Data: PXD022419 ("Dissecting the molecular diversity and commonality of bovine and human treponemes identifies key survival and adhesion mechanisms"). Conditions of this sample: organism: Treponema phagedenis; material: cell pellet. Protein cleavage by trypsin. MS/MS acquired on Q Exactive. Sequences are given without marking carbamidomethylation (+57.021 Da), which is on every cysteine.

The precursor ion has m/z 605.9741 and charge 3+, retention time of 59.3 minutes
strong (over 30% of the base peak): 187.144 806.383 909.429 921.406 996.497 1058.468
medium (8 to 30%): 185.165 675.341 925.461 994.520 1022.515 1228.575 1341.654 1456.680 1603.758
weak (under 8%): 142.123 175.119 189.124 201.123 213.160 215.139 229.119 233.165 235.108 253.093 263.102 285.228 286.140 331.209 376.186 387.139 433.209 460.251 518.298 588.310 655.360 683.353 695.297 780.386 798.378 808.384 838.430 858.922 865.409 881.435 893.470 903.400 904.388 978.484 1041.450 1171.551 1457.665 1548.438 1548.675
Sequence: VLFDLGIHDMSQEGVR 0.99
PTMs: none; Chemical formula: C79H126N22O25S; Mass error: +1.1 ppm; Backbone bonds with an ion: 14 of 15; From protein: Ribonuclease Y (rny, A0A0B7GVG2); Protein positions: 297-312; Order taken from the database: G14-V15
Fragment matches:
mz,ion
175.119,y1 +R
331.209,y3 +GV
460.251,y4 +E
588.310,y5 +Q
675.341,y6 +S
806.383,y7 +M
921.406,y8 +D
1058.468,y9 +H
1171.551,y10 +I
1228.575,y11 +G
1341.654,y12 +L
1456.680,y13 +D
1603.758,y14 +F
858.922,y15²⁺ +L
213.160,b2 +VL
903.400,y8-H2O
904.388,y8-NH3
1041.450,y9-NH3
185.165,a2
201.123,int DL-CO
229.119,int DL
235.108,int FD-CO
253.093,int HD
263.102,int FD
286.140,int DLG
376.186,int LFD
433.209,int FDLG